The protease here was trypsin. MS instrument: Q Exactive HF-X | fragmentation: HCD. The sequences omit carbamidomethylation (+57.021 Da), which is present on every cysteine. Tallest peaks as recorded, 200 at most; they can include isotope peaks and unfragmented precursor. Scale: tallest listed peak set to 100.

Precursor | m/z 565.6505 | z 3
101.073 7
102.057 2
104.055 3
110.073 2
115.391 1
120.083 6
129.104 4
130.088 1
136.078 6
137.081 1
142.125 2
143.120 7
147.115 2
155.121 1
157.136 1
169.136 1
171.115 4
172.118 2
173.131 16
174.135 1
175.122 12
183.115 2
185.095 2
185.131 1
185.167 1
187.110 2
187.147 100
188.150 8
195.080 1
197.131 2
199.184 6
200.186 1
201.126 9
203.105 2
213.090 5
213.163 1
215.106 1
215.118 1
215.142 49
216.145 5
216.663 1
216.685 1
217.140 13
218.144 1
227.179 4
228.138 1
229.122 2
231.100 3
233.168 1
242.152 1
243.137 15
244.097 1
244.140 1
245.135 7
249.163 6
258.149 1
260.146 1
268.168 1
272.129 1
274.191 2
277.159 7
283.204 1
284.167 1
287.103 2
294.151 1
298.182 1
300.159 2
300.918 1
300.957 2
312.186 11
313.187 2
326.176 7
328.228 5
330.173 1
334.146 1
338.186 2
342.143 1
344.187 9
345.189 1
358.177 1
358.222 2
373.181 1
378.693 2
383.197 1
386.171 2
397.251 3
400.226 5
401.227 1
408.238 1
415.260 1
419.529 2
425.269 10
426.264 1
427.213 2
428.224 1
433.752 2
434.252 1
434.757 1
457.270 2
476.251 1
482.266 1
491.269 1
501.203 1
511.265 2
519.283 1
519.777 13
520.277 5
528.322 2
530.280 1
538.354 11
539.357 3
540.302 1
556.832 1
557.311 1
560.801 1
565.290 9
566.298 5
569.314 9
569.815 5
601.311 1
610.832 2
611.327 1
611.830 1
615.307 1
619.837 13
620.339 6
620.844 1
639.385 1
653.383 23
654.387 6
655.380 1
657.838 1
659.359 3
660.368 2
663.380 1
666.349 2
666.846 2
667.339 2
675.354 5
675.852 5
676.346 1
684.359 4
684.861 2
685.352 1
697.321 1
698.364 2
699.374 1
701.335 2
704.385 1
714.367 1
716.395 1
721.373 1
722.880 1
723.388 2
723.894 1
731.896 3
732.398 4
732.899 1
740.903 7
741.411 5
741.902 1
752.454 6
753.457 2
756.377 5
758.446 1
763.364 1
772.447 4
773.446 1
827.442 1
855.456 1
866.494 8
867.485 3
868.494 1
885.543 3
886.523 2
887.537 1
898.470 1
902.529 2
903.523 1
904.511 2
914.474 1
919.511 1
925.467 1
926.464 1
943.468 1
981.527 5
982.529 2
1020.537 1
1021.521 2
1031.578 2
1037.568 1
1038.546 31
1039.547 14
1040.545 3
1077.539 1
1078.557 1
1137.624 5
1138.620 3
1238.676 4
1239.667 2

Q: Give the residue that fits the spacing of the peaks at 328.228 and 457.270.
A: The match is glutamate (E): gap 129.042, residue mass 129.043.

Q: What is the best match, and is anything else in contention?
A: TLLETVGN(deam)NVDLLHR, 95%; TLLETVGNN(deam)VDLLHR, 5%

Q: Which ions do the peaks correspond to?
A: Imm-E (102.057), Imm-H (110.073), TV-28 internal (173.131), TV-28 internal 13C (174.135), y1 (175.122), TV-18 internal (183.115), VD-28 internal (187.110), a2 (187.147), a2 13C (188.150), b2-18 (197.131), LL-28 internal (199.184), LL-28 internal 13C (200.186), TV internal (201.126), ET-28 internal (203.105), ET-18 internal (213.090), VD internal (215.106), b2 (215.142), b2 13C (216.145), LL internal (227.179), DL internal (229.122), ET internal (231.100), LE internal (243.137), LE internal 13C (244.140), TVG internal (258.149), VGN(deam) internal (272.129), GN(deam)N internal (287.103), y2 (312.186), y2 13C (313.187), LET-18 internal (326.176), b3 (328.228), ETV internal (330.173), LET internal (344.187), LET internal 13C (345.189), VGN(deam)N internal (386.171), y3-17 (408.238), y3 (425.269), y7^2+ (433.752), y7^2+ 13C (434.252), y7^2+ 13C2 (434.757), b4 (457.270), y8-18^2+ (482.266), y8^2+ (491.269), y9-17^2+ (511.265), y9^2+ (519.777), y9^2+ 13C (520.277), y4 (538.354), y4 13C (539.357), y10-17^2+ (560.801), y10^2+ (569.314), y10^2+ 13C (569.815), y11-18^2+ (610.832), y11^2+ (619.837), y11^2+ 13C (620.339), y11^2+ 13C2 (620.844), b6-18 (639.385), y5 (653.383), y5 13C (654.387), y12-18^2+ (675.354), y12-18^2+ 13C (675.852), y12^2+ (684.359), y12^2+ 13C (684.861), y13-18^2+ (731.896), y13-18^2+ 13C (732.398), y13-18^2+ 13C2 (732.899), y13^2+ (740.903), y13^2+ 13C (741.411), y6 (752.454), y6 13C (753.457), y7 (866.494), y8 (981.527), y8 13C (982.529), y9-18 (1020.537), y9-17 (1021.521), y9 (1038.546), y9 13C (1039.547), y9 13C2 (1040.545), y10 (1137.624), y10 13C (1138.620), y11 (1238.676)

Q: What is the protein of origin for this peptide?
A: Oligopeptidase F (pepF, A0A1D2KUE0, Brochothrix thermosphacta), residues 272 to 286.

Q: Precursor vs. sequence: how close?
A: Error +17.5 ppm vs. calculated m/z 565.6406.